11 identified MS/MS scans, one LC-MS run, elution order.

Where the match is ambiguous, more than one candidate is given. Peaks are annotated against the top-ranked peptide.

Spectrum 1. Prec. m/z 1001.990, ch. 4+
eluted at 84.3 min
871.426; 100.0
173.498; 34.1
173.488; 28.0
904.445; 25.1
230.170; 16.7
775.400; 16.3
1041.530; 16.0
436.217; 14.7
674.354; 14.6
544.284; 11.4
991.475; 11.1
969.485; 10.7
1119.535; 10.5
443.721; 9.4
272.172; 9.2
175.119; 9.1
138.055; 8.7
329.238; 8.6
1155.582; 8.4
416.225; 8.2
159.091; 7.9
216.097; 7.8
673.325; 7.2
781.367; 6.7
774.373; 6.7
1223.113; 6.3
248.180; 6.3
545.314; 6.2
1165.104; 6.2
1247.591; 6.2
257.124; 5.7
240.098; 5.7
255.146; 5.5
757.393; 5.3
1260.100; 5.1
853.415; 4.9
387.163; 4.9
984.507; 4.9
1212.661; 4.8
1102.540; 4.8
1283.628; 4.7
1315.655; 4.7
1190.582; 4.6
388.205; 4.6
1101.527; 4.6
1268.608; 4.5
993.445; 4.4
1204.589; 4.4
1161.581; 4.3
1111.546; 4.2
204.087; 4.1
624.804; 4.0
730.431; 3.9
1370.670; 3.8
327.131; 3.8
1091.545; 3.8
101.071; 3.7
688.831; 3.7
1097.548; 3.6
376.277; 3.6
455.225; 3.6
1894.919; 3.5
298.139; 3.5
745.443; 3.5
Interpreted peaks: y1 +R = 175.119 | y2 +P = 272.172 | y4 +GS = 416.225 | y5 +Q = 544.284 | y6 +E = 673.325 | y7 +T = 774.373 | y8 +P = 871.426 | y8++ = 436.217 | y9 +L = 984.507 | y10 +G = 1041.530 | y11 +N = 1155.582 | y12 +Q = 1283.628 | y13 +S = 1370.670 | y20++ = 1165.104 | y22++ +WD = 1315.655 | b1 +(+229.16)-V = 329.238 | b3 +SE = 545.314 | b4 +E = 674.354 | b5 +T = 775.400 | b6 +E = 904.445 | b7 +S = 991.475 | b8 +Q = 1119.535 | b9 +Q = 1247.591 | b15++ = 1111.546 | b17++ +GE = 1204.589 | b18++ +Q = 1268.608 | y2-NH3 = 255.146 | y8-H2O = 853.415 | b5-H2O = 757.393 | b8-H2O = 1101.527 | b15-H2O++ = 1102.540 | b18-NH3++ = 1260.100 | a8 = 1091.545 | int. SQ = 216.097 | int. QQ = 257.124 | int. SQNG = 387.163 | immonium Q = 101.071 | immonium W = 159.091 | cleaved tag = 230.170
First choice: (+229.16)-VSEETESQQQWDTSK(+229.16)GEQVSQNGLPTEQGSPR - 0.99

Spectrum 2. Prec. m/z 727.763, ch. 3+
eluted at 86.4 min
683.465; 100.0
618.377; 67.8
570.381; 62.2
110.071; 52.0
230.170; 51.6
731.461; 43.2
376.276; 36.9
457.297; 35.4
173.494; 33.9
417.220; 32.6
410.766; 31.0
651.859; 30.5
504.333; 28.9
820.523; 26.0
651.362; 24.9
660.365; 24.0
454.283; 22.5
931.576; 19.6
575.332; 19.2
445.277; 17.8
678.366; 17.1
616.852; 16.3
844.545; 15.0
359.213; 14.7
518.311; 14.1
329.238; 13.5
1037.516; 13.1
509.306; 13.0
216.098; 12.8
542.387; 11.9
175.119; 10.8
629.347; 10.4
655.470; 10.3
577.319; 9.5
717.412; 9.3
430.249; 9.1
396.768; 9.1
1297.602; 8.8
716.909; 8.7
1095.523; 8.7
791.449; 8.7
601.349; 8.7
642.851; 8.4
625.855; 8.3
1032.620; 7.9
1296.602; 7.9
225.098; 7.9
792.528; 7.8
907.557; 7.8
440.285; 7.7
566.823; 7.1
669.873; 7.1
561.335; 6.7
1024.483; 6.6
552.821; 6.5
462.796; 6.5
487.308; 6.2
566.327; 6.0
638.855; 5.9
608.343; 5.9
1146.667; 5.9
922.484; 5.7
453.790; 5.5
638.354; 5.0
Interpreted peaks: y1 +K(+229.16) = 376.276 | y2 +Q = 504.333 | y3 +N = 618.377 | y4 +I = 731.461 | y5 +L = 844.545 | y6 +S = 931.576 | y7 +T = 1032.620 | y8 +N = 1146.667 | b1 +(+229.16)-V = 329.238 | b2 +Q = 457.297 | b3 +L = 570.381 | b4 +L = 683.465 | b5 +H = 820.523 | b5++ = 410.766 | b6 +S = 907.557 | b6++ = 454.283 | b7++ +Q = 518.311 | b8++ +N = 575.332 | b9++ +T = 625.855 | y2-NH3 = 487.308 | y3-NH3 = 601.349 | y9-NH3++ = 629.347 | b6-H2O++ = 445.277 | b7-H2O++ = 509.306 | b8-H2O++ = 566.327 | b8-NH3++ = 566.823 | b9-H2O++ = 616.852 | b10-H2O++ = 660.365 | b11-H2O++ = 716.909 | a3 = 542.387 | a4 = 655.470 | a5 = 792.528 | int. SQ = 216.098 | int. HS = 225.098 | immonium H = 110.071 | cleaved tag = 230.170 | b11-H2O++ isotope = 717.412
First choice: (+229.16)-VQLLHSQNTSLINQK(+229.16) - 0.99
Probable co-eluting peptide: (+229.16)-EAFTLMDQNR [z=2] - y1 = 175.119 | y3 = 417.220 | b2 = 430.249 | b3 = 577.319 | b4 = 678.366 | b5 = 791.449 | b6 = 922.484 | y8 = 1024.483 | b7 = 1037.516 | y9 = 1095.523

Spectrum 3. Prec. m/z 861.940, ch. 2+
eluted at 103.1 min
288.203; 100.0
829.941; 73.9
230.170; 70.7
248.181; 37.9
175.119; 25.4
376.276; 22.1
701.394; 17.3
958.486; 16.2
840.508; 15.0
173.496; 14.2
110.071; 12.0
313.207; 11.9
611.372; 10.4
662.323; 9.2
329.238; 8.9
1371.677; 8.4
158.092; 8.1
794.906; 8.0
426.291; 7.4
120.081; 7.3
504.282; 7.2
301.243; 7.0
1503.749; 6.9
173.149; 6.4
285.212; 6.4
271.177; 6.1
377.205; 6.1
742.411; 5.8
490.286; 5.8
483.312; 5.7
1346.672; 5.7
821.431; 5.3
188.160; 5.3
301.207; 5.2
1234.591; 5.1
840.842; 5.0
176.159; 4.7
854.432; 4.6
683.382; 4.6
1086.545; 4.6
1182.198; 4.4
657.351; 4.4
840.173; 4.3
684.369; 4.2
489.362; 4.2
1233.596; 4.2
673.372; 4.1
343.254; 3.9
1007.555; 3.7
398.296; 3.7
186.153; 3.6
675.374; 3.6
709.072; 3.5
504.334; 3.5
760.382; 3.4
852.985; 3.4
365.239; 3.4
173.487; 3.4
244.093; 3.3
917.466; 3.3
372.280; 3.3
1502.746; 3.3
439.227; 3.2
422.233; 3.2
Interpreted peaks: y1 +R = 175.119 | y2 +L = 288.203 | y6 = 701.394 | y8 +TD = 917.466 | y11 +GQM = 1233.596 | y12 +L = 1346.672 | b1 +(+229.16)-M(+15.99) = 377.205 | b2 +L = 490.286 | b4 +GQ = 675.374 | y1-NH3 = 158.092 | y2-NH3 = 271.177 | y6-H2O = 683.382 | y6-NH3 = 684.369 | b2-CH4SO = 426.291 | b3-CH4SO = 483.312 | b4-CH4SO = 611.372 | b5-CH4SO = 742.411 | b7-CH4SO = 958.486 | b8-CH4SO = 1086.545 | b11-CH4SO = 1371.677 | precursor-CH4SO++ = 829.941 | cleaved tag = 230.170 | y11 isotope = 1234.591
First choice: (+229.16)-M(+15.99)LGQMTDQVADLR - 0.99

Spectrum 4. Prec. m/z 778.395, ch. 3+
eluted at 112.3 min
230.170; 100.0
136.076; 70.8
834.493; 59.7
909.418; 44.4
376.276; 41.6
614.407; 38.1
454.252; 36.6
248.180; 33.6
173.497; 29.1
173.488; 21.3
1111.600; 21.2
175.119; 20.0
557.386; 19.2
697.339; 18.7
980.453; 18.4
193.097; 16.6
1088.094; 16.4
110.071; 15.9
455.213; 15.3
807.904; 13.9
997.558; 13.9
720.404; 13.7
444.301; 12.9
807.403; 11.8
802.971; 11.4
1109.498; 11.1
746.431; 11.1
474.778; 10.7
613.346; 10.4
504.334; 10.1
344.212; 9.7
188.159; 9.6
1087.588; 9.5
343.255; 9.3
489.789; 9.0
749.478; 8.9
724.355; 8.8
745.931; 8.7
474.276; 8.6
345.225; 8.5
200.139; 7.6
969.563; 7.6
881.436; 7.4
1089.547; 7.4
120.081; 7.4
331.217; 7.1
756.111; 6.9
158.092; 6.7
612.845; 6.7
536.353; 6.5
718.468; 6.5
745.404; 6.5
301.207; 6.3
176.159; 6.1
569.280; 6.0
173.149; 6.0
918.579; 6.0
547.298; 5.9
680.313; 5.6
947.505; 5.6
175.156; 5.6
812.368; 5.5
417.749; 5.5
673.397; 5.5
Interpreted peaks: y1 +R = 175.119 | y4 +HAA = 454.252 | y5 +D = 569.280 | y6 +Q = 697.339 | y7 +D = 812.368 | y8 +P = 909.418 | y8++ = 455.213 | y9 +A = 980.453 | y10 +E = 1109.498 | b1 +(+229.16)-T = 331.217 | b2 +L = 444.301 | b3 +L = 557.386 | b4 +G = 614.407 | b6 +YG = 834.493 | b7 +Y = 997.558 | b8 +N = 1111.600 | y1-NH3 = 158.092 | y6-NH3 = 680.313 | a7 = 969.563 | immonium H = 110.071 | immonium Y = 136.076 | cleaved tag = 230.170
First choice: (+229.16)-TLLGYGYNLEAPDQDHAAR - 0.99

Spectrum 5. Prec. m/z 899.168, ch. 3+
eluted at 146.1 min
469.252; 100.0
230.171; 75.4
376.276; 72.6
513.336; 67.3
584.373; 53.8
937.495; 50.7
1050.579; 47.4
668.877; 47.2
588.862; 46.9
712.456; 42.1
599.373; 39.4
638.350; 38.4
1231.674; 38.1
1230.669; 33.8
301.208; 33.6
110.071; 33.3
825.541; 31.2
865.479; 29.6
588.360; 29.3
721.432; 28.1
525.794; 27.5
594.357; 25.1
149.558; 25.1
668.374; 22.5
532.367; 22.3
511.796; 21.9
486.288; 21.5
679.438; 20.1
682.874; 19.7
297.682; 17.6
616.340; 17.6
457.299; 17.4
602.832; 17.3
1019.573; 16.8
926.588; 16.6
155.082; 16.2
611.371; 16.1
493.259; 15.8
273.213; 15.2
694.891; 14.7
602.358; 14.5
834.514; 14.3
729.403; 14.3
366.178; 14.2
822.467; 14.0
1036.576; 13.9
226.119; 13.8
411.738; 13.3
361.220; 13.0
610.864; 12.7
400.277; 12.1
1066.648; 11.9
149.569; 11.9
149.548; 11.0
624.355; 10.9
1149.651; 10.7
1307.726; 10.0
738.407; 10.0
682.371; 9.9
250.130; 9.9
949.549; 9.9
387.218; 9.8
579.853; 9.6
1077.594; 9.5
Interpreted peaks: y1 +K(+229.16) = 376.276 | y2 +H = 513.336 | y3 +A = 584.373 | y4 +H = 721.432 | y4++ = 361.220 | y5 +L = 834.514 | y6 +D = 949.549 | y7 +S = 1036.576 | y8 +L = 1149.651 | y10 +SA = 1307.726 | b1 +(+229.16)-A = 301.208 | b2 +V = 400.277 | b3 +G = 457.299 | b4 +H = 594.357 | b4++ = 297.682 | b6 +LD = 822.467 | b6++ = 411.738 | b7 +D = 937.495 | b7++ = 469.252 | b8 +L = 1050.579 | b8++ = 525.794 | b10++ +PG = 602.832 | b11++ +A = 638.350 | b12++ +L = 694.891 | b13++ +S = 738.407 | b13-H2O++ = 729.403 | a1 = 273.213 | int. PG = 155.082 | int. PGA = 226.119 | int. HLD = 366.178 | immonium H = 110.071 | cleaved tag = 230.171
First choice: (+229.16)-AVGHLDDLPGALSALSDLHAHK(+229.16) - 0.99

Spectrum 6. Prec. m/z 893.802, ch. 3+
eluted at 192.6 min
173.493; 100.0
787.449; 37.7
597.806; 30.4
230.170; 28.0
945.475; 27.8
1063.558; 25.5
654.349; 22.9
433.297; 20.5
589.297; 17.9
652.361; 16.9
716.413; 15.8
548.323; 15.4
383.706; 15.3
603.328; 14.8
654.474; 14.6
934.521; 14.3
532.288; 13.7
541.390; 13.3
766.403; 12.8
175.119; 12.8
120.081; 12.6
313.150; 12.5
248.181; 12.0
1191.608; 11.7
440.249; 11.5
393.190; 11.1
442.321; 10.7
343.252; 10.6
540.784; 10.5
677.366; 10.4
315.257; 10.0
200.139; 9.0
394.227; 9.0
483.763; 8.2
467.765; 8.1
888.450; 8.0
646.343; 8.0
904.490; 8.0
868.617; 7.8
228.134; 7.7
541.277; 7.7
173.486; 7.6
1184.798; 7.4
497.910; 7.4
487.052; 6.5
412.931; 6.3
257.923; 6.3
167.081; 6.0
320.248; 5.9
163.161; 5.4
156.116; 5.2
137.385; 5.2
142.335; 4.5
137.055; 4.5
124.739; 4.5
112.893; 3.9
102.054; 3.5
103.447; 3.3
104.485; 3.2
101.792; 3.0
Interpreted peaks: y1 +R = 175.119 | y9 = 888.450 | y10 +G = 945.475 | y12 +FV = 1191.608 | b3 +(+229.16)-SSQ = 532.288 | b4 +A = 603.328 | b5 +L = 716.413 | b6 +A = 787.449 | b7 +F = 934.521 | b8 +E = 1063.558 | int. PSAG = 313.150 | immonium E = 102.054 | immonium F = 120.081 | cleaved tag = 230.170
First choice: (+229.16)-SSQALAFEPSAGIFVGNAGATGLER - 0.90

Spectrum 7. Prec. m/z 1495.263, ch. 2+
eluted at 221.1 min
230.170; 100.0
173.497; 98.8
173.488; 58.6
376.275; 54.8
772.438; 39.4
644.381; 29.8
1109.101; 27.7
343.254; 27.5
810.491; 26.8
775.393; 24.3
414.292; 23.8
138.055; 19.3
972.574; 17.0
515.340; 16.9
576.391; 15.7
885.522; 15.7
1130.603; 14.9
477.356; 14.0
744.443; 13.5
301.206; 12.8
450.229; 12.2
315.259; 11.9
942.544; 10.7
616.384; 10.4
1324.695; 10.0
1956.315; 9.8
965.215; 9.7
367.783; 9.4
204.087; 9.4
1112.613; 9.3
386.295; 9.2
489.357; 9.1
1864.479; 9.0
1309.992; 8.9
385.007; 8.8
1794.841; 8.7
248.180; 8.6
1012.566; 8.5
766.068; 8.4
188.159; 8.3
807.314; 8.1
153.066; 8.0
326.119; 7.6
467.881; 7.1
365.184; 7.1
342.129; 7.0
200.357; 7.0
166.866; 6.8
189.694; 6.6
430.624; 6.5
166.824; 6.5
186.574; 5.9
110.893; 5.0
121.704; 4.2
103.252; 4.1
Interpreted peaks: y1 +K(+229.16) = 376.275 | y2 +L = 489.357 | y3 +S = 576.391 | y5 +SF = 810.491 | y11 = 1324.695 | b1 +(+229.16)-L = 343.254 | b2 +A = 414.292 | b3 +T = 515.340 | b4 +E = 644.381 | b5 +Q = 772.438 | b6 +L = 885.522 | b7 +G = 942.544 | a1 = 315.259 | a2 = 386.295 | a4 = 616.384 | a5 = 744.443 | cleaved tag = 230.170
First choice: (+229.16)-LATEQLGSFC(+57.02)LSEPSAGSDSFSLK(+229.16) - 0.99

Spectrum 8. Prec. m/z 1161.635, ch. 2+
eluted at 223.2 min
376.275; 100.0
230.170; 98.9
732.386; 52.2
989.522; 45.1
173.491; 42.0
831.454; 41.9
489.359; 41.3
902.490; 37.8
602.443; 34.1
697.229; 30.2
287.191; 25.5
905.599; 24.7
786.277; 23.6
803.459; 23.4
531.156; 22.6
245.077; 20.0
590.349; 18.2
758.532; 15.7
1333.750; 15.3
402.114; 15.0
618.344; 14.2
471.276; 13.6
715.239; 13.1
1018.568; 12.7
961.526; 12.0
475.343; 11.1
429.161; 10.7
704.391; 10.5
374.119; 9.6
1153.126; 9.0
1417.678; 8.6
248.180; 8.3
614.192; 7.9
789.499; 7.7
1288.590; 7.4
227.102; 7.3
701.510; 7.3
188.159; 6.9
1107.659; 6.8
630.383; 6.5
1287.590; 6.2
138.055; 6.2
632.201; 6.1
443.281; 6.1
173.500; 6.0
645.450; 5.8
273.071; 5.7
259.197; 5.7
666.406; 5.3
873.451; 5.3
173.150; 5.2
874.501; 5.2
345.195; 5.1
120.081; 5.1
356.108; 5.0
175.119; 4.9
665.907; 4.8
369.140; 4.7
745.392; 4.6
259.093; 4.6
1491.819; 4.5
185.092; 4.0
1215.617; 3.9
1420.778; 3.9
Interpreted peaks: y1 +K(+229.16) = 376.275 | y2 +L = 489.359 | y3 +L = 602.443 | y4 +V = 701.510 | y5 +G = 758.532 | y6 +F = 905.599 | y8 +SD = 1107.659 | y10 +PE = 1333.750 | y11 +S = 1420.778 | y12 +A = 1491.819 | b1 +(+229.16)-G = 287.191 | b3 +PS = 471.276 | b4 +F = 618.344 | b5 +N = 732.386 | b6 +V = 831.454 | b7 +A = 902.490 | b8 +S = 989.522 | b10 +PE = 1215.617 | b12 +SD = 1417.678 | a1 = 259.197 | a3 = 443.281 | a4 = 590.349 | a5 = 704.391 | a6 = 803.459 | a7 = 874.501 | a8 = 961.526 | precursor-NH3++ = 1153.126 | int. PS = 185.092 | int. PE = 227.102 | int. PESD = 429.161 | immonium F = 120.081 | cleaved tag = 230.170
First choice: (+229.16)-GPSFNVASPESDFGVLLK(+229.16) - 0.99

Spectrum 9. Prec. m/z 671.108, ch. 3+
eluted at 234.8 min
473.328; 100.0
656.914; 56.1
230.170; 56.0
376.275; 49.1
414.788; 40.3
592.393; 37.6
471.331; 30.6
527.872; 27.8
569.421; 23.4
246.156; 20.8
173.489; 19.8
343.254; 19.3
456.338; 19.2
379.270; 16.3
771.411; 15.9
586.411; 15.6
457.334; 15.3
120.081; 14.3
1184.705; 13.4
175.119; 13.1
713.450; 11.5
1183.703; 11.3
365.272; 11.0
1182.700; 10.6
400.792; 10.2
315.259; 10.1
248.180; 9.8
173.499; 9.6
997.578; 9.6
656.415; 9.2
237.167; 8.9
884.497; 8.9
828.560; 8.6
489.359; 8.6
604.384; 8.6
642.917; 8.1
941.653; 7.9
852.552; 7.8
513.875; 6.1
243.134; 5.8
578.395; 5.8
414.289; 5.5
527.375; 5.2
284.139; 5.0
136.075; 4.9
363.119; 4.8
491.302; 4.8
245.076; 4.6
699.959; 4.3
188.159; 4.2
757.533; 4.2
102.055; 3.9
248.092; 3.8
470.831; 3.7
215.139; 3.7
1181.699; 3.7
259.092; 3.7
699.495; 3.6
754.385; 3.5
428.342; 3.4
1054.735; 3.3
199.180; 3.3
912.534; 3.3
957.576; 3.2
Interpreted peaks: y1 +K(+229.16) = 376.275 | y2 +P = 473.328 | y2++ = 237.167 | y3 +L = 586.411 | y4 +L = 699.495 | y6 +EE = 957.576 | b3 +(+229.16)-K(+229.16)GL = 757.533 | b3++ = 379.270 | b4++ +A = 414.788 | b5 +L = 941.653 | b5++ = 471.331 | b6 +L = 1054.735 | b6++ = 527.872 | b7++ +E = 592.393 | b8++ +E = 656.914 | b9++ +L = 713.450 | int. LE-CO = 215.139 | int. LE = 243.134 | int. EE = 259.092 | immonium E = 102.055 | cleaved tag = 230.170
First choice: (+229.16)-K(+229.16)GLALLEELLPK(+229.16) - 0.99

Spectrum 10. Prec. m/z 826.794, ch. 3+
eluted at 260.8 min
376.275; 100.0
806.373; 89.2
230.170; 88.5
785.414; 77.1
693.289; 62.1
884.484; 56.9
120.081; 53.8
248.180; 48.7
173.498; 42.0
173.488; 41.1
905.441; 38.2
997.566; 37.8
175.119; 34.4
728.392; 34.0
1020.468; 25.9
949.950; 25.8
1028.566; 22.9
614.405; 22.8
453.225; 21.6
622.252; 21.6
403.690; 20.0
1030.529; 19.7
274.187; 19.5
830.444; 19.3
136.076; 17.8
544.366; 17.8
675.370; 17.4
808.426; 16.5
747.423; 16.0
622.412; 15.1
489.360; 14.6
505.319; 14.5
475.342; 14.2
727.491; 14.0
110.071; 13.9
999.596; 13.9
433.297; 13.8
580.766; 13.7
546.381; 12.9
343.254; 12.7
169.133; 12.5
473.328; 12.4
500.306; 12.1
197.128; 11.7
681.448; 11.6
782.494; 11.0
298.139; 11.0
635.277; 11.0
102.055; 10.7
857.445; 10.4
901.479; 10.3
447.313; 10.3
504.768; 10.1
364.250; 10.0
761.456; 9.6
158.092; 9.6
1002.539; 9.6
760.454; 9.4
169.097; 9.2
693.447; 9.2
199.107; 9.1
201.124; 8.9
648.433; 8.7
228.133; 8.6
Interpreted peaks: y1 +K(+229.16) = 376.275 | y2 +E = 505.319 | y5 +SES = 808.426 | y7++ +SL = 504.768 | b1 +(+229.16)-I = 343.254 | b4 +SAI = 614.405 | b5 +L = 727.491 | b8 +SNA = 999.596 | a3 = 473.328 | immonium E = 102.055 | cleaved tag = 230.170
First choice: (+229.16)-ISAILSNAIDVGSSLSESEK(+229.16) - 0.90

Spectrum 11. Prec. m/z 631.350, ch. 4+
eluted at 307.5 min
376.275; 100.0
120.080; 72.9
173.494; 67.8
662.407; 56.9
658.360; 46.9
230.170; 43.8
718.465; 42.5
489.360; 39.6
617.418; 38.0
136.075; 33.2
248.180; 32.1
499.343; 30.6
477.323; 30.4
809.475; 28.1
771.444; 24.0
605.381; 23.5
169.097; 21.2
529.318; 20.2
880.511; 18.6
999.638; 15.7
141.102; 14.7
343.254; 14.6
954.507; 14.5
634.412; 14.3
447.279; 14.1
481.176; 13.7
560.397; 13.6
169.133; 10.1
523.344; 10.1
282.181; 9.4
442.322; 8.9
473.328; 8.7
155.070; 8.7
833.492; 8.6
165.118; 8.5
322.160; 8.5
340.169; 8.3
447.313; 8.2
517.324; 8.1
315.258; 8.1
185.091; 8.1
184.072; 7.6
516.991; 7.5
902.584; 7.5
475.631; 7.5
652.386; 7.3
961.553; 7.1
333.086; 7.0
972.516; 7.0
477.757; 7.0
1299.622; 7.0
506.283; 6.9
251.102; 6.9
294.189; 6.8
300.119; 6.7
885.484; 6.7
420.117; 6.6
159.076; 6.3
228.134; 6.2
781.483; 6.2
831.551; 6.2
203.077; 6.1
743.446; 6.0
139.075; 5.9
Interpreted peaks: y1 +K(+229.16) = 376.275 | y2 +T = 477.323 | y3 +Q = 605.381 | y4 +I = 718.465 | y5 +D = 833.492 | y6 +Q = 961.553 | b1 +(+229.16)-L = 343.254 | b3 +AD = 529.318 | b4 +E = 658.360 | b5 +I = 771.444 | b6 +N = 885.484 | b7 +S = 972.516 | y3-H2O++ = 294.189 | b7-H2O = 954.507 | a1 = 315.258 | a5 = 743.446 | immonium Y = 136.075 | cleaved tag = 230.170
First choice: (+229.16)-LADEINSVIDYVQDIQTK(+229.16) - 0.99

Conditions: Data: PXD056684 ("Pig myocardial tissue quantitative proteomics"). In terms of species, the sample is from Sus scrofa domesticus. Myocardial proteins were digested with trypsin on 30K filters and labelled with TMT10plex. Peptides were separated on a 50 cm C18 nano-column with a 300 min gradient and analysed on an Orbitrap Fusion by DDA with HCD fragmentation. Sample conditions: strain: Large White; material: myocardial tissue. Protein cleavage by trypsin. Setup: Orbitrap Fusion, HCD.